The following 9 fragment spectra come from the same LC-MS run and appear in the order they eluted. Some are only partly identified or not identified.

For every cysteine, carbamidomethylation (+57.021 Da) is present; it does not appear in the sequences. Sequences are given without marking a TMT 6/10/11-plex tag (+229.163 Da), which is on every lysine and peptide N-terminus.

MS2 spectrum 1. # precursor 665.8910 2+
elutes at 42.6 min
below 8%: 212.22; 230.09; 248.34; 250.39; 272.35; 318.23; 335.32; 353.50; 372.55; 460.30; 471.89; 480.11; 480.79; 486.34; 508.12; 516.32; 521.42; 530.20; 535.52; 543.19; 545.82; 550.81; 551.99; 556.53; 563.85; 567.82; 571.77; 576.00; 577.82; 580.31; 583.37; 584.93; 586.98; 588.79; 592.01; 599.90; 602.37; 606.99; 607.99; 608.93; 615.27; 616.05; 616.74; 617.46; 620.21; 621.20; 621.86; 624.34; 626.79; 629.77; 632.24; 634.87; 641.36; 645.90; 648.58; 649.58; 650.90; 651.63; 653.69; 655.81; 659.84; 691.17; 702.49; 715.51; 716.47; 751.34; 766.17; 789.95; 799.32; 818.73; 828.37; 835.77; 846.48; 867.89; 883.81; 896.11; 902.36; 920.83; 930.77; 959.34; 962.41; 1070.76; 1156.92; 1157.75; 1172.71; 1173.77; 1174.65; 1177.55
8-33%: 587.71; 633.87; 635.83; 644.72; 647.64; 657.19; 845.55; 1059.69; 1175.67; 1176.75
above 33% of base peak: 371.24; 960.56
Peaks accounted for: b4 = 960.56, y3 = 371.24, precursor-H2O++ = 657.19, b3 = 845.55, b5 = 1059.69, y5 = 615.27, y4 = 486.34, b2 = 716.47, y2 = 272.35, b3 M+1 = 846.48
Potential peptides:
- KEEDVPR: 0.98
Molecular formula: C52[13C]8H101N13[15N]2O18

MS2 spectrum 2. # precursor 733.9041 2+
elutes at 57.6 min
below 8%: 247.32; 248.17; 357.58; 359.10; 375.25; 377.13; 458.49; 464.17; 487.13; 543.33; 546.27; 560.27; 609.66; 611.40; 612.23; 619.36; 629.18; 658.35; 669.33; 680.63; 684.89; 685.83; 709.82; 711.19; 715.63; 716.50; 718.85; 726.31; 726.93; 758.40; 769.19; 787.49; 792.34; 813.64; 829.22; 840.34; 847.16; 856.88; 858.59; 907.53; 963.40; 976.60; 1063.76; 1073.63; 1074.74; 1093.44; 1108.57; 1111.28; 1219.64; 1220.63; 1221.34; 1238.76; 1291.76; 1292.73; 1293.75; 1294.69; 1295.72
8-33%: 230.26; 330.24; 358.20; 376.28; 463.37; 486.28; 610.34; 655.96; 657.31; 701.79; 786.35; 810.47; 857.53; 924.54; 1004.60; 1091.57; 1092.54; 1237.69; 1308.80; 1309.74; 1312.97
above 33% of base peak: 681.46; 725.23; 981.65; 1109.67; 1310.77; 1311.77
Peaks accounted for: precursor-H2O++ = 725.23, y4 = 681.46, y7 = 981.65, y8 = 1109.67, b5 = 786.35, y2 = 463.37, b1 = 358.20, b7 = 1004.60, y8-NH3 = 1092.54, b6 = 857.53, y3 = 610.34, b2 = 486.28, b8 = 1091.57, y1 = 376.28, b4 = 657.31, y5 = 810.47, a1 = 330.24, y6 = 924.54, b3 = 543.33, a5 = 758.40, a2 = 458.49, a7 = 976.60, y5-H2O = 792.34, b8-H2O = 1073.63, b5 M+1 = 787.49, y8-NH3 M+1 = 1093.44, b4 M+1 = 658.35, b1 M+1 = 359.10, y3 M+1 = 611.40, b8-H2O M+1 = 1074.74, b2 M+1 = 487.13, b6 M+1 = 858.59, y1 M+1 = 377.13, y2 M+1 = 464.17
Potential peptides:
- QQGNEAFSK: 0.99
Molecular formula: C58[13C]8H105N15[15N]2O20

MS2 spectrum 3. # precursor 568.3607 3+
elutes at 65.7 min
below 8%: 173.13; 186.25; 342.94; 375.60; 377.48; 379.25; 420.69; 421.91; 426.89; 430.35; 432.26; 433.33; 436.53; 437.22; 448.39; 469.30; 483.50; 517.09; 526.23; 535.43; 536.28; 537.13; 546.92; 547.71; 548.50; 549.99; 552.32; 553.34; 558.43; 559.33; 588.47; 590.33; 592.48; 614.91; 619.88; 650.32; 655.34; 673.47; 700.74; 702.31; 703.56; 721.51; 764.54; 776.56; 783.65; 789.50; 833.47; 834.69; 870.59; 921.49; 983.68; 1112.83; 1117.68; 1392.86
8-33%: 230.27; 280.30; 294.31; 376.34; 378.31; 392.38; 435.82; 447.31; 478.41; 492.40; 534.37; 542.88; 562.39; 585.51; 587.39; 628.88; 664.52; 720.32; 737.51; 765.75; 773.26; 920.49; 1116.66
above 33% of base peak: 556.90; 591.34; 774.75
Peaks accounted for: b6++ = 556.90, y4 = 591.34, b4++ = 435.82, b5++ = 492.40, precursor-H2O+++ = 562.39, y5 = 720.32, b7++ = 585.51, b3++ = 392.38, b8++ = 628.88, b1 = 587.39, y3 = 534.37, y1 = 376.34, y2 = 447.31, b1++ = 294.31, y9 = 1116.66, y7 = 920.49, b9++ = 664.52, y6 = 833.47, y4 M+1 = 592.48, y9 M+1 = 1117.68, y5-H2O = 702.31, y5 M+1 = 721.51, b9-H2O++ = 655.34, b5-H2O++ = 483.50, b8-H2O++ = 619.88, y9-H2O++ = 549.99, b2++ = 342.94, y1 M+1 = 377.48, b1 M+1 = 588.47, y7 M+1 = 921.49, b5 = 983.68, y3 M+1 = 535.43, y2 M+1 = 448.39
Potential peptides:
- KPVSLEGSAK: 0.99
Molecular formula: C68[13C]12H138N15[15N]3O21

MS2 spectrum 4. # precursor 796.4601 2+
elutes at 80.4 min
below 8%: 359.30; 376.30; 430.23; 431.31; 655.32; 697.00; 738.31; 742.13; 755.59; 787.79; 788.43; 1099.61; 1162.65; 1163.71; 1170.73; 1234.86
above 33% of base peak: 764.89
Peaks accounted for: b2 = 430.23, y4 = 738.31, y1 = 376.30
Potential peptides:
- EAPLTIQSM(+15.99)K: 0.90
Molecular formula: C64[13C]8H124N14[15N]2O21S

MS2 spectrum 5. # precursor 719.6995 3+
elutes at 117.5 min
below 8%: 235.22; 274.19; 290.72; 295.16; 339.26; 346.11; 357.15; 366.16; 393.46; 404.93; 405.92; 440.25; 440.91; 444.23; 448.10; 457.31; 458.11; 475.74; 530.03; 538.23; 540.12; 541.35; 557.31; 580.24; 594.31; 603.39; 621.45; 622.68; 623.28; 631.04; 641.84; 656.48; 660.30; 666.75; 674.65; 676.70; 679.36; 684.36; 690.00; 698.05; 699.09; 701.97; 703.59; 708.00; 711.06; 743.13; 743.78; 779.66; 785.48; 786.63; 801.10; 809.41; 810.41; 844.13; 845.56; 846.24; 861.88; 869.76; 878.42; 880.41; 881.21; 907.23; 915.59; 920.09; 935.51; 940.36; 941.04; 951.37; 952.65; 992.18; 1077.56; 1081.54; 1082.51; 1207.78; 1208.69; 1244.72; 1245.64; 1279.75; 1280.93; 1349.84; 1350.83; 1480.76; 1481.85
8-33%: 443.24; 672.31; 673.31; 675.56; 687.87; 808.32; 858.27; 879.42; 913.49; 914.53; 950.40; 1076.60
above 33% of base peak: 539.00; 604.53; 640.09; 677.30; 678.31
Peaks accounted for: y7 = 677.30, b9++ = 640.09, b7++ = 539.00, b8++ or y17+++ = 604.53, y7 M+1 = 678.31, b6 = 913.49, y5 = 443.24, b13++ = 858.27, b6 M+1 = 914.53, y8 = 808.32, y9 = 879.42, b4 = 672.31, b10++ = 675.56, y10 = 950.40, b7 = 1076.60, b4 M+1 = 673.31, y10 M+1 = 951.37, y8 M+1 = 809.41, y7++ = 339.26, y5 M+1 = 444.23, y9 M+1 = 880.41, b7 M+1 = 1077.56, y6 = 580.24, b3 = 557.31, b5 = 785.48, y11 = 1081.54, y10++ = 475.74, b11 = 1480.76, y6++ = 290.72, y4 = 346.11, y12++ = 622.68, b5 M+1 = 786.63
Potential peptides:
- DLVDLQYMAAMPHPGGGR: 0.99
Molecular formula: C91[13C]4H150N25[15N]O27S2

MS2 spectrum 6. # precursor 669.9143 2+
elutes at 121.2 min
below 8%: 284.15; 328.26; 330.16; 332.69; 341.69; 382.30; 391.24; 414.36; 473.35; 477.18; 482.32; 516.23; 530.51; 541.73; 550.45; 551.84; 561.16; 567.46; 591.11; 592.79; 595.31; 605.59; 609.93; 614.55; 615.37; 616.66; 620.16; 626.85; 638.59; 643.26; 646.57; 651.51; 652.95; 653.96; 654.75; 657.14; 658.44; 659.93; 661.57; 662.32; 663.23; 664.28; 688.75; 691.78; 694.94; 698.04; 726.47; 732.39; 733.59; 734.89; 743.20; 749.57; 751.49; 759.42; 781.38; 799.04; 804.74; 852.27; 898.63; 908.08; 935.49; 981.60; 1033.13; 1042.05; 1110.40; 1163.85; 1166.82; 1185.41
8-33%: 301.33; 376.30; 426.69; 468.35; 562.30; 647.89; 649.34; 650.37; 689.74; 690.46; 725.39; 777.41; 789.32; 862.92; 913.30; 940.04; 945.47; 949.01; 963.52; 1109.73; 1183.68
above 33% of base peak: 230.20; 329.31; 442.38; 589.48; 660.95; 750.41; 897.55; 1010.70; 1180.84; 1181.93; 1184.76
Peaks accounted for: y6 = 1010.70, y5 = 897.55, b1 = 329.31, b2 = 442.38, y4 = 750.41, b3 = 589.48, precursor-H2O++ = 660.95, y3 = 649.34, y1 = 376.30, y2 = 562.30, a1 = 301.33, b4 = 690.46, b5 = 777.41, b6-H2O = 945.47, y3 M+1 = 650.37, b6 = 963.52, a2 = 414.36, b5-H2O = 759.42, y4-H2O = 732.39, y4 M+1 = 751.49, y5 M+1 = 898.63
Potential peptides:
- VLFTSWK: 0.80
- VIFTSWK: 0.15

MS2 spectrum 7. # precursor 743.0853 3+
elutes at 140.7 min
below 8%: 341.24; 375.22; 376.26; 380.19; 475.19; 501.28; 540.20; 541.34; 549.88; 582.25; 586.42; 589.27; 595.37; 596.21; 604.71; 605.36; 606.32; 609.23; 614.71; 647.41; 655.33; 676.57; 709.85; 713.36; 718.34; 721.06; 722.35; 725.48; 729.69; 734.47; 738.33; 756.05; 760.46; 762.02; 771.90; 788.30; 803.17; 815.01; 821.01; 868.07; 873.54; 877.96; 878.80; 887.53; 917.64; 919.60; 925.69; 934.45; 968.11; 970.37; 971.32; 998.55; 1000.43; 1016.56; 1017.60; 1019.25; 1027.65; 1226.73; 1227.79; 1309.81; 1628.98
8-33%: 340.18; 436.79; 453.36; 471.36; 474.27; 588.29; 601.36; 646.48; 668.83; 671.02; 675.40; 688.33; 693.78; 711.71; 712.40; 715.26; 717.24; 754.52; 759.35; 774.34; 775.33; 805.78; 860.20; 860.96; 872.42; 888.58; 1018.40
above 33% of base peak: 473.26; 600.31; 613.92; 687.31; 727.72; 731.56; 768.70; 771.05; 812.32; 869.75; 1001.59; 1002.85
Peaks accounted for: b7 = 1001.59, b11++ = 727.72, y6 = 687.31, y5 = 600.31, b12++ = 771.05, y11++ = 613.92, b10++ = 671.02, y7 = 774.34, y6 M+1 = 688.33, b6 = 872.42, b5 = 759.35, y7 M+1 = 775.33, y5 M+1 = 601.36, b6++ = 436.79, y11 = 1226.73, y8 = 887.53, b6 M+1 = 873.54, y11 M+1 = 1227.79, b5 M+1 = 760.46, y3 = 375.22, y9 = 1016.56, y5-H2O = 582.25
Potential peptides:
- DSTIILEPLELSSPQSIR: 0.99
Molecular formula: C95[13C]4H168N23[15N]O33

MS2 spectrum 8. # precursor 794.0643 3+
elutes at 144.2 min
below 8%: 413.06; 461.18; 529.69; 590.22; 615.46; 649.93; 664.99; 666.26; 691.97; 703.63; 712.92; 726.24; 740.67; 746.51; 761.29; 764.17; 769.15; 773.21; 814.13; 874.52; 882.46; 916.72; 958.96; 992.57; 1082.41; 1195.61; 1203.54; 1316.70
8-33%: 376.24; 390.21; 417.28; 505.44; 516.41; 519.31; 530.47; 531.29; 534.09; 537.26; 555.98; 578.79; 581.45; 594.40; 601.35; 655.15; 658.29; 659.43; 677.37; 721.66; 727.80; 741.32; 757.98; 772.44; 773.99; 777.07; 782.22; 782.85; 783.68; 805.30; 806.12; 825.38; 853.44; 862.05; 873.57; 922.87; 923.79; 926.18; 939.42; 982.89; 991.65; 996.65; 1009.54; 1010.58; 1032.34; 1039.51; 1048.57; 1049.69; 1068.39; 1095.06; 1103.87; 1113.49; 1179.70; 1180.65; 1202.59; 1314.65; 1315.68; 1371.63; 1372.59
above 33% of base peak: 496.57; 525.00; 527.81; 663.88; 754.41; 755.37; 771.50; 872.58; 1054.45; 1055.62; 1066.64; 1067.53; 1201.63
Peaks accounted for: y9 = 1066.64, b7 = 1054.45, y7 = 872.58, b7 M+1 = 1055.62, y11++ = 663.88, y9 M+1 = 1067.53, y6 = 771.50, b4 = 754.41, b8 = 1201.63, b10 = 1371.63, b14++ = 926.18, b9 = 1314.65, y8++ = 505.44, b17++ = 1103.87, b9 M+1 = 1315.68, y7 M+1 = 873.57, b8 M+1 = 1202.59, y8 = 1009.54, y9++ = 534.09, b5 = 825.38, y10 = 1179.70, y8 M+1 = 1010.58, b10 M+1 = 1372.59, y10 M+1 = 1180.65, y6 M+1 = 772.44, b16++ = 1039.51, b6 = 939.42, b13++ = 862.05, b3 = 594.40, b1 = 390.21, b2 = 537.26, y4 = 530.47, y3 = 417.28, y12++ = 721.66, b10-H2O++ = 677.37, y8-H2O = 991.65, y14++ = 814.13
Potential peptides:
- CFGCANDFIGHTLQLLER: 0.99
Molecular formula: C101[13C]4H163N28[15N]O30S2

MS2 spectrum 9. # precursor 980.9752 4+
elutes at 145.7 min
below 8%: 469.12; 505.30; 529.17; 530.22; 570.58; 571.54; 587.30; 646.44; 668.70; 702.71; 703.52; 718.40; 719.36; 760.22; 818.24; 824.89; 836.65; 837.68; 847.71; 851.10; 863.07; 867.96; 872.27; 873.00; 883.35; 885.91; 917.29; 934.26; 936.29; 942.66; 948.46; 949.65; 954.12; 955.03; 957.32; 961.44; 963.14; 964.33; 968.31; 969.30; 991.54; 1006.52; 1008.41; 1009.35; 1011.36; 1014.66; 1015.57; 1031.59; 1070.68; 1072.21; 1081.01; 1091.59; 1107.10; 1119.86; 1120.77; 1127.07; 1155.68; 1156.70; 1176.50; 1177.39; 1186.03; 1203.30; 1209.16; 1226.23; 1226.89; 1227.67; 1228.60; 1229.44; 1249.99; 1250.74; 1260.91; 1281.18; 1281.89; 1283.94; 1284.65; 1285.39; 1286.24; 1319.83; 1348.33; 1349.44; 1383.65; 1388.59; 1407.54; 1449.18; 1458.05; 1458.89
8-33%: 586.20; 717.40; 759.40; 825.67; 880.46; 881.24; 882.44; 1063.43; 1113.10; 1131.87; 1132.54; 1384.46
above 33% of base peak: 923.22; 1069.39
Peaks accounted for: y6 = 586.20, y8 = 880.46, b11++ = 759.40, y7 = 717.40, y9 = 1008.41, y5 = 529.17, y6 M+1 = 587.30, b7 = 1031.59, y9 M+1 = 1009.35, y5 M+1 = 530.22, y7 M+1 = 718.40
Potential peptides:
- ENSDLNEPYLLMLPVHAANSEQAFQYMGPDAAR: 0.90
Molecular formula: C169[13C]4H263N44[15N]O55S2

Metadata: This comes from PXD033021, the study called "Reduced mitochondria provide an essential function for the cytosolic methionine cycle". The sample analysed here came from Paratrimastix pyriformis. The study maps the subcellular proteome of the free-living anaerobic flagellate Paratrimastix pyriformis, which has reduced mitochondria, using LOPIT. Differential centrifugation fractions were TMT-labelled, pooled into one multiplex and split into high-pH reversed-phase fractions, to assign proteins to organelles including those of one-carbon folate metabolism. Conditions of this sample: material: cells; tmt channels: differential centrifugation subcellular fractions (LOPIT). Proteins were digested with trypsin. Measured on Orbitrap Fusion (CID). Fragment tolerance: 0.5 m/z.